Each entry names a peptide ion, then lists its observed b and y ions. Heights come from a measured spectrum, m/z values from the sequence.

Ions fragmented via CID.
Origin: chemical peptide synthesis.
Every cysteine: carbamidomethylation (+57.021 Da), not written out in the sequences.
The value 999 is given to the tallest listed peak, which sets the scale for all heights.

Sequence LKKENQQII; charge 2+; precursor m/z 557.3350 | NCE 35
242.186 (90) [b2], 245.186 (60) [y2], 370.281 (30) [b3]
371.216 (50) [b6(2+)], 373.245 (10) [y3], 435.246 (130) [b7(2+)]
436.745 (50) [y7(2+)], 491.788 (999) [b8(2+)], 499.324 (70) [b4]
500.793 (150) [y8(2+)], 501.303 (50) [y4], 613.367 (60) [b5]
615.346 (20) [y5], 741.425 (190) [b6], 869.484 (160) [b7]
872.484 (200) [y7], 982.568 (20) [b8]

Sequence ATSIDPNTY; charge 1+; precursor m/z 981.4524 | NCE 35
373.208 (10) [b4], 397.172 (10) [y3], 488.235 (60) [b5]
494.225 (999) [y4], 585.288 (20) [b6], 609.251 (330) [y5]
699.331 (120) [b7], 722.336 (50) [y6], 800.378 (629) [b8]
809.368 (160) [y7]

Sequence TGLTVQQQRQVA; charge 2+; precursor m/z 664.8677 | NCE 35
317.182 (10) [y3], 373.208 (20) [b4], 472.277 (20) [b5]
473.283 (80) [y4], 478.767 (20) [y8(2+)], 506.780 (30) [b9(2+)]
529.291 (30) [y9(2+)], 570.810 (380) [b10(2+)], 585.833 (20) [y10(2+)]
600.335 (90) [b6], 601.342 (100) [y5], 614.344 (10) [y11(2+)]
620.344 (999) [b11(2+)], 728.394 (20) [b7], 729.400 (70) [y6]
856.452 (30) [b8], 857.459 (120) [y7], 956.527 (40) [y8]
1012.553 (60) [b9], 1057.575 (30) [y9]

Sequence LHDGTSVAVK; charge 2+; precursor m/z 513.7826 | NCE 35
246.181 (20) [y2], 251.150 (569) [b2], 252.163 (50) [y5(2+)]
317.218 (30) [y3], 366.177 (130) [b3], 423.199 (10) [b4]
440.730 (20) [b9(2+)], 457.241 (899) [y9(2+)], 503.319 (20) [y5]
604.366 (20) [y6], 661.388 (220) [y7], 710.347 (20) [b7]
776.415 (999) [y8], 781.384 (70) [b8], 880.452 (120) [b9]

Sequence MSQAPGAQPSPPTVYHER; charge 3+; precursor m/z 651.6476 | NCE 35
347.138 (30) [b3], 418.175 (100) [b4], 499.756 (130) [y8(2+)]
591.799 (120) [y10(2+)], 604.284 (10) [y4], 643.287 (20) [b7]
719.857 (30) [y13(2+)], 768.384 (999) [y14(2+)], 771.345 (40) [b8]
804.400 (200) [y6], 868.398 (30) [b9], 901.453 (10) [y7]
911.448 (70) [y17(2+)], 955.430 (20) [b10], 998.505 (40) [y8]
1182.590 (20) [y10]

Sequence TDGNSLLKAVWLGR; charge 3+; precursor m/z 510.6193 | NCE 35
217.082 (90) [b2], 232.140 (40) [y2], 266.156 (30) [y4(2+)]
315.690 (10) [y5(2+)], 345.224 (80) [y3], 388.146 (20) [b4]
415.256 (40) [y7(2+)], 450.743 (50) [b9(2+)], 471.798 (50) [y8(2+)]
500.277 (50) [b10(2+)], 528.340 (50) [y9(2+)], 531.304 (370) [y4]
571.856 (60) [y10(2+)], 593.317 (30) [b11(2+)], 628.877 (100) [y11(2+)]
630.372 (60) [y5], 649.859 (40) [b12(2+)], 657.388 (999) [y12(2+)]
701.346 (50) [b7], 714.902 (170) [y13(2+)], 829.441 (10) [b8]
900.479 (30) [b9], 999.547 (20) [b10]

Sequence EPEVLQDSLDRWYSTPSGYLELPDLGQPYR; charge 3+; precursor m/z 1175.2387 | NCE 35
338.182 (10) [y2], 435.235 (70) [y3], 529.785 (10) [y9(2+)]
563.294 (20) [y4], 620.315 (80) [y5], 732.380 (20) [y12(2+)]
733.399 (180) [y6], 734.857 (70) [b12(2+)], 760.891 (40) [y13(2+)]
816.389 (20) [b13(2+)], 848.426 (30) [y7], 852.933 (320) [y15(2+)]
859.905 (10) [b14(2+)], 903.457 (100) [y16(2+)], 910.429 (30) [b15(2+)]
945.479 (999) [y8], 946.973 (170) [y17(2+)], 1002.471 (10) [b17(2+)]
1028.505 (40) [y18(2+)], 1058.563 (280) [y9], 1112.513 (90) [b19(2+)]
1121.544 (40) [y19(2+)], 1126.526 (20) [b10], 1187.605 (180) [y10]
1199.595 (50) [y20(2+)], 1233.577 (90) [b21(2+)], 1257.108 (30) [y21(2+)]
1282.627 (90) [b11], 1290.119 (250) [b22(2+)], 1300.690 (170) [y11]
1313.651 (20) [y22(2+)], 1357.167 (50) [y23(2+)], 1414.680 (50) [y24(2+)]
1452.701 (60) [b25(2+)], 1463.753 (50) [y12], 1468.707 (40) [b12]
1478.709 (50) [y25(2+)], 1481.211 (10) [b26(2+)], 1520.774 (40) [y13]
1535.251 (70) [y26(2+)], 1545.241 (60) [b27(2+)], 1584.786 (20) [y27(2+)]
1607.806 (20) [y14], 1631.770 (80) [b13], 1649.307 (10) [y28(2+)]
1704.859 (160) [y15], 1718.802 (30) [b14], 1805.907 (20) [y16]
1819.850 (90) [b15], 1892.939 (30) [y17]

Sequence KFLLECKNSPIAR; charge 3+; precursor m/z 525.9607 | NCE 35
175.119 (10) [y1], 228.650 (30) [y4(2+)], 246.156 (20) [y2]
272.166 (20) [y5(2+)], 276.171 (20) [b2], 359.240 (20) [y3]
389.255 (20) [b3], 393.235 (20) [y7(2+)], 456.293 (220) [y4]
460.257 (10) [b7(2+)], 473.250 (190) [y8(2+)], 502.339 (40) [b4]
517.279 (70) [b8(2+)], 537.772 (20) [y9(2+)], 543.325 (170) [y5]
560.795 (40) [b9(2+)], 594.314 (70) [y10(2+)], 631.381 (90) [b5]
650.856 (370) [y11(2+)], 657.368 (220) [y6], 701.382 (10) [b12(2+)]
724.390 (999) [y12(2+)], 785.463 (10) [y7], 791.412 (50) [b6]
919.507 (50) [b7], 945.493 (10) [y8]

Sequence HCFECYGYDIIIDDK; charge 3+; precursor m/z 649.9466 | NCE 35
223.086 (50) [b3(2+)], 262.140 (110) [y2], 287.608 (30) [b4(2+)]
298.097 (110) [b2], 302.171 (40) [y5(2+)], 358.713 (80) [y6(2+)]
367.623 (40) [b5(2+)], 377.167 (480) [y3], 416.227 (70) [y7(2+)]
445.165 (120) [b3], 449.155 (60) [b6(2+)], 477.665 (230) [b7(2+)]
490.251 (549) [y4], 497.758 (50) [y8(2+)], 526.269 (370) [y9(2+)]
559.197 (709) [b8(2+)], 574.208 (140) [b4], 603.335 (839) [y5]
607.801 (529) [y10(2+)], 616.710 (410) [b9(2+)], 673.252 (699) [b10(2+)]
687.816 (40) [y11(2+)], 716.419 (480) [y6], 729.794 (999) [b11(2+)]
734.238 (420) [b5], 786.336 (579) [b12(2+)], 831.446 (559) [y7]
843.850 (190) [b13(2+)], 897.302 (180) [b6], 901.363 (180) [b14(2+)]
905.887 (30) [y14(2+)], 954.323 (280) [b7], 994.509 (150) [y8]
1051.531 (470) [y9], 1214.594 (10) [y10], 1232.414 (170) [b9]
1345.498 (40) [b10]

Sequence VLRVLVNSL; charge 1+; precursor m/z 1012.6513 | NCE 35
333.177 (150) [y3], 369.261 (490) [b3], 468.329 (190) [b4]
545.329 (70) [y5], 581.413 (320) [b5], 644.398 (90) [y6]
680.482 (420) [b6], 794.525 (759) [b7], 800.499 (390) [y7]
881.557 (999) [b8], 913.583 (170) [y8]

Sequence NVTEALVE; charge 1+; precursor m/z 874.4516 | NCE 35
515.246 (70) [b5], 628.330 (440) [b6], 661.340 (30) [y6]
727.398 (999) [b7]

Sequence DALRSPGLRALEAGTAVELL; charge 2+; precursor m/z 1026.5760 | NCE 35
456.257 (30) [b4], 543.289 (20) [b5], 640.341 (90) [b6]
675.878 (10) [b13(2+)], 754.913 (10) [b15(2+)], 755.435 (10) [y15(2+)]
773.440 (30) [y8], 790.431 (30) [b16(2+)], 810.447 (20) [b8]
839.965 (20) [b17(2+)], 877.002 (20) [y17(2+)], 904.487 (300) [b18(2+)]
933.544 (30) [y18(2+)], 961.029 (120) [b19(2+)], 966.548 (20) [b9]
969.063 (999) [y19(2+)], 1279.712 (30) [b12], 1509.864 (50) [y15]
1579.855 (10) [b16], 1596.896 (40) [y16]

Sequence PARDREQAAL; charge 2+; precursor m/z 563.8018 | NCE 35
169.097 (10) [b2], 203.139 (60) [y2], 274.176 (10) [y3]
298.667 (50) [b5(2+)], 325.198 (120) [b3], 344.193 (10) [y6(2+)]
363.188 (280) [b6(2+)], 401.706 (40) [y7(2+)], 402.235 (30) [y4]
427.217 (180) [b7(2+)], 440.225 (999) [b4], 462.736 (300) [b8(2+)]
479.757 (120) [y8(2+)], 498.254 (669) [b9(2+)], 515.275 (140) [y9(2+)]
531.277 (20) [y5], 596.326 (130) [b5], 687.378 (799) [y6]
725.369 (30) [b6], 802.405 (220) [y7]